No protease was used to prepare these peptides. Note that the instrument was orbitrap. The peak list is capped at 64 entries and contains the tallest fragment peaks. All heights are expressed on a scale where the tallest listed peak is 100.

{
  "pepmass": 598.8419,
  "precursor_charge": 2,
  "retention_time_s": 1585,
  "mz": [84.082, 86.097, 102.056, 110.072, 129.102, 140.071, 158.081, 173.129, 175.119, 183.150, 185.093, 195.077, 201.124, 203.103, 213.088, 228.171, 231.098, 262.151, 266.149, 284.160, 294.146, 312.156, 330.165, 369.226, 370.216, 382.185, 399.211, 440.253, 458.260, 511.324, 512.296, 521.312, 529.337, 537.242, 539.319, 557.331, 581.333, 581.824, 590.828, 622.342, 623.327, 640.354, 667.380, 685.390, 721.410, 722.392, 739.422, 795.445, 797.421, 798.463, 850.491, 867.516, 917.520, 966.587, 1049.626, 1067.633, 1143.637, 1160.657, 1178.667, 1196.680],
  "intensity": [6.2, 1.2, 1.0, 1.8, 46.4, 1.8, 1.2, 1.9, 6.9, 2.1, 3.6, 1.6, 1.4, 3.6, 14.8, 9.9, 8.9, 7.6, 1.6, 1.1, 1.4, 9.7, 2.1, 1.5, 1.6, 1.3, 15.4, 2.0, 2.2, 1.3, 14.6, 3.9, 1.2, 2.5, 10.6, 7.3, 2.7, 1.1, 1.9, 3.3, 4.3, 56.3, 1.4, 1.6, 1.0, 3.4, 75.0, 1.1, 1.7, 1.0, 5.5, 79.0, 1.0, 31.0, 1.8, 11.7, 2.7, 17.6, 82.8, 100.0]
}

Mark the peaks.
175.119 y1, 262.151 y2, 399.211 y3, 512.296 y4, 640.354 y5, 739.422 y6, 370.216 y6 2+, 867.516 y7, 966.587 y8, 1067.633 y9, 231.098 b2, 330.165 b3, 458.260 b4, 557.331 b5, 685.390 b6, 382.185 y3-NH3, 622.342 y5-H2O, 623.327 y5-NH3, 721.410 y6-H2O, 722.392 y6-NH3, 850.491 y7-NH3, 1049.626 y9-H2O, 213.088 b2-H2O, 312.156 b3-H2O, 440.253 b4-H2O, 539.319 b5-H2O, 667.380 b6-H2O, 917.520 b8-H2O, 102.056 a1, 203.103 a2, 529.337 a5, 1196.680 prec, 173.129 internal TV-CO, 201.124 internal TV, 228.171 internal VK, 84.082 K-NH3 immonium, 86.097 L/I immonium, 110.072 H immonium

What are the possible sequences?
ETVKVQIHSR
Estimated confidence: 0.99

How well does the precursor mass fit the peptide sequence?
Theoretical m/z 598.8409; mass error +1.6 ppm.